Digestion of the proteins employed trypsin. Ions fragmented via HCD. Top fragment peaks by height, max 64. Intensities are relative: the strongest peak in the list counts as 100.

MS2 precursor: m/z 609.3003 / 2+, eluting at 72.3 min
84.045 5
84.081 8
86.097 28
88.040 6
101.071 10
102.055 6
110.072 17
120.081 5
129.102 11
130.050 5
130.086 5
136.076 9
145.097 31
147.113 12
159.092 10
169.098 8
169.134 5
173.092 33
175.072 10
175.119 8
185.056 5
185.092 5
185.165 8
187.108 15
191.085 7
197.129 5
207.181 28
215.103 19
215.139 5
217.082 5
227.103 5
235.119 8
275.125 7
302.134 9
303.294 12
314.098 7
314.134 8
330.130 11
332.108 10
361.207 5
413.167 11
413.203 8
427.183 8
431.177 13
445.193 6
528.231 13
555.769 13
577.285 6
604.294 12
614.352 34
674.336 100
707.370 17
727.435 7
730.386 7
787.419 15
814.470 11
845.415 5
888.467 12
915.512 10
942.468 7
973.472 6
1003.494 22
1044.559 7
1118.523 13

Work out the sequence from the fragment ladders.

Neutral precursor mass: 1216.586 Da, from m/z 609.3003 at charge 2+.

y series, C-terminal residue first, counted from water plus a proton (19.018):
y1 147.113: +128.095 = K
y3 361.207: +214.094 = tentatively D + V, order unknown
y5 577.285: +216.078 = tentatively D + T, or E + S, order unknown
y6 674.336: +97.051 = P
y7 787.419: +113.083 = L/I
y8 888.467: +101.048 = T
y9 1003.494: +115.027 = D
y10 1118.523: +115.029 = D
Delta (MH+ - last y): 99.07 = V

b fragments, read from the N-terminus, starting with one proton (1.007):
b2 215.103: +214.096 = tentatively D + V, order unknown
b3 330.130: +115.027 = D
b4 431.177: +101.047 = T

So far the sequence reads VDDTLP[216.078 Da][214.094 Da]K, with masses in place of the unread parts. Read L as L or I.

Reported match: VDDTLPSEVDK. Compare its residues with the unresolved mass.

216.078 = SE (calculated 216.075)
214.094 = VD (calculated 214.095)
Its calculated mass is 1216.582 Da, and the precursor gives 1216.586.

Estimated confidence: very strong, 99%
Ion assignments: [(147.113, "y1"), (361.207, "y3"), (577.285, "y5"), (674.336, "y6"), (787.419, "y7"), (888.467, "y8"), (1003.494, "y9"), (1118.523, "y10"), (215.103, "b2"), (330.130, "b3"), (431.177, "b4"), (129.102, "y1-H2O"), (130.086, "y1-NH3"), (413.167, "b4-H2O"), (187.108, "a2"), (302.134, "a3"), (314.098, "DDT-H2O internal"), (314.134, "PSE internal"), (332.108, "DDT internal"), (413.203, "PSEV internal"), (445.193, "DDTL internal"), (528.231, "PSEVD internal"), (84.045, "immonium E-H2O"), (84.081, "immonium K-NH3"), (86.097, "immonium L/I"), (88.040, "immonium D"), (102.055, "immonium E")]